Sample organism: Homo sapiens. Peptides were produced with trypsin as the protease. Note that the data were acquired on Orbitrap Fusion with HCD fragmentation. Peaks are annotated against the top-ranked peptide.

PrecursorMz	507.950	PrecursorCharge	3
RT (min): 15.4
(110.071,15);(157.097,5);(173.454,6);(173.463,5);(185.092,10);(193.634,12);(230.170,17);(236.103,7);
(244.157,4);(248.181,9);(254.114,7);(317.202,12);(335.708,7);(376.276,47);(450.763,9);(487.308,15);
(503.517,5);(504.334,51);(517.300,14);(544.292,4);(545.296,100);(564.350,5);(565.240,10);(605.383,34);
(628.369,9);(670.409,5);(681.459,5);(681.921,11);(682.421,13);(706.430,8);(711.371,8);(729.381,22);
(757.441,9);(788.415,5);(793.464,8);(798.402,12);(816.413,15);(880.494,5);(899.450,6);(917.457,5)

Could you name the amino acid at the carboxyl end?
Lysine (K).

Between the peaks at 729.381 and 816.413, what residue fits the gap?
The residue matching the gap of 87.032 is serine (S), residue mass 87.032.

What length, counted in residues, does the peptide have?
Number of residues: 10.

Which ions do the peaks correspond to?
y1 +K[+229.1629] 376.276; y2 +Q 504.334; y3 +T 605.383; y4 +T 706.430; y5 +S 793.464; y6 +S 880.494; b1 +[+229.1629]-S 317.202; b3 +PM 545.296; b5 +PS 729.381; b6 +S 816.413; b7 +T 917.457; y2-NH3 487.308; y2-NH3++ 244.157; b5-H2O 711.371; b6-H2O 798.402; b7-H2O 899.450; a3 517.300; a6 788.415; int(PS-CO) 157.097; int(PS) 185.092; cleaved tag 230.170

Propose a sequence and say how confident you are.
[+229.1629]-SPMPSSTTQK[+229.1629] - 99%

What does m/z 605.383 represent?
Assignment for m/z 605.383: y3, i.e. the last 3 residues (TQK), charge 1+.

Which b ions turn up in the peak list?
b1, b3, b5, b6 and b7.